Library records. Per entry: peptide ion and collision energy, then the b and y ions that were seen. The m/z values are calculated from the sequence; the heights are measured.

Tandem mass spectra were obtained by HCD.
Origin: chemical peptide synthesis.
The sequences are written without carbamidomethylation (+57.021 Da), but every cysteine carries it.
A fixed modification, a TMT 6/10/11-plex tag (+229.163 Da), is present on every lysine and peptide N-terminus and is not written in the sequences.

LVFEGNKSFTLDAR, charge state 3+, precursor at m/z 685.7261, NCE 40
175.119 18 y(1)
246.156 100 y(2)
343.254 23 b(1)
361.183 2 y(3)
442.323 16 b(2)
474.267 1 y(4)
575.315 2 y(5)
589.391 7 b(3)
623.882 4 b(7)²⁺
667.398 5 b(8)²⁺
669.372 2 y(10)²⁺
718.434 6 b(4)
722.383 2 y(6)
740.932 3 b(9)²⁺
775.455 2 b(5)
791.456 3 b(10)²⁺
807.428 3 y(12)²⁺
809.415 3 y(7)
856.962 2 y(13)²⁺
889.498 2 b(6)
905.511 8 b(12)²⁺
941.030 2 b(13)²⁺

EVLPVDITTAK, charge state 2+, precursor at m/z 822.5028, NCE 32
359.213 48 b(1)
376.276 24 y(1)
447.313 16 y(2)
458.281 77 b(2)
537.324 3 y(8)²⁺
548.361 16 y(3)
571.365 100 b(3)
593.866 2 y(9)²⁺
649.408 20 y(4)
668.418 4 b(4)
762.492 30 y(5)
767.486 7 b(5)
877.519 12 y(6)
882.513 27 b(6)
976.588 4 y(7)
995.597 5 b(7)
1073.640 65 y(8)
1096.645 3 b(8)
1186.724 13 y(9)
1197.693 2 b(9)
1268.730 2 b(10)
1285.793 7 y(10)

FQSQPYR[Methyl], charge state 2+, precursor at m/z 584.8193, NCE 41
189.135 100 y(1)
352.198 6 y(2)
377.239 24 b(1)
449.251 13 y(3)
505.297 21 b(2)
577.309 4 y(4)
592.329 20 b(3)
664.341 6 y(5)
720.388 24 b(4)
792.400 4 y(6)

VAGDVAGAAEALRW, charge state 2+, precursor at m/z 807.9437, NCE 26
329.239 65 b(1)
361.198 7 y(2)
400.276 29 b(2)
457.297 6 b(3)
545.319 37 y(4)
572.324 100 b(4)
671.393 21 b(5)
705.899 78 b(13)²⁺
742.430 17 b(6)
745.399 6 y(6)
870.488 9 b(8)
873.458 13 y(8)
944.495 16 y(9)
1043.563 53 y(10)
1070.568 17 b(10)
1141.605 6 b(11)
1215.612 8 y(12)
1286.649 20 y(13)